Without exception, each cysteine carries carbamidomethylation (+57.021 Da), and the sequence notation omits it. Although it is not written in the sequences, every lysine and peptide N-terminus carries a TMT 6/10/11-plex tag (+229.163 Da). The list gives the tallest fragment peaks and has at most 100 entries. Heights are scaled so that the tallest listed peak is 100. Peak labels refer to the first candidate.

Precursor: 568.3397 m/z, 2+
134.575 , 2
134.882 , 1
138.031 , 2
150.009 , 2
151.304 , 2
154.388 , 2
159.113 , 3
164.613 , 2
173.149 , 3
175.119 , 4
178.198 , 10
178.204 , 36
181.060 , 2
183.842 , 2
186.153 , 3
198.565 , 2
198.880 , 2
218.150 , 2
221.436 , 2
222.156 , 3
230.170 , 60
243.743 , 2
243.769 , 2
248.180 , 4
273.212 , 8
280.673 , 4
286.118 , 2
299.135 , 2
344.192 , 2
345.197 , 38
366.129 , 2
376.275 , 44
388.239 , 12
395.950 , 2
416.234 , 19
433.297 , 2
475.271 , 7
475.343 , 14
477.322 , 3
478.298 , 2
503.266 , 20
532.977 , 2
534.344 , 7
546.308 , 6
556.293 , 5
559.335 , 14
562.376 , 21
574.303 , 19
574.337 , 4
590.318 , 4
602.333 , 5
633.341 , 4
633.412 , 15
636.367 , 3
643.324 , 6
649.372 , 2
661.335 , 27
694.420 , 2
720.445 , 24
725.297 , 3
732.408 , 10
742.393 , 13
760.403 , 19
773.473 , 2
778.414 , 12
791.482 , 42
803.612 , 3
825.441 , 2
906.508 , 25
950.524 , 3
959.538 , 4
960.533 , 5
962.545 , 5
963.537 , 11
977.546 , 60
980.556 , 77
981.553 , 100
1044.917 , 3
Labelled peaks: 230.170 -> cleaved tag | 345.197 -> b1 | 376.275 -> y1 | 388.239 -> a2 | 416.234 -> b2 | 475.271 -> a3 | 475.343 -> y2 | 503.266 -> b3 | 546.308 -> a4 | 556.293 -> b4-H2O | 559.335 -> precursor-H2O^2+ | 562.376 -> y3 | 574.303 -> b4 | 633.341 -> a5 | 633.412 -> y4 | 643.324 -> b5-H2O | 661.335 -> b5 | 720.445 -> y5 | 732.408 -> a6 | 742.393 -> b6-H2O | 760.403 -> b6 | 773.473 -> y6-H2O | 791.482 -> y6
Interpretation: DASASVK
Estimated probability: 99%
PTMs: only the fixed ones
Chemical formula: C43[13C]8H88N10[15N]2O16
Monoisotopic mass: 1134.6650 Da
Error: -0.2 ppm
Share of listed intensity explained: 49%
Backbone bonds with an ion: 6 of 6
From protein: Spliceosome-associated protein CWC27 homolog (Cwc27, Q3TKY6)
Position in protein: 293-299
Taxon: Mus musculus
Precursor neutral mass: 1134.665 Da
Stretches of unproven order: none

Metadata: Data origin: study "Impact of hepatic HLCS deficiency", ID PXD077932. Source species: Mus musculus. Sample details: run type: fraction series; material: liver; genotype: Hlcs floxed; time: 24 h fasted; tmt mix: eGFP-injected control and iCre-injected Hlcs liver knockout; fraction: 15. Digest: trypsin. The measurements used Orbitrap Fusion Lumos as the mass spectrometer and HCD for fragmentation.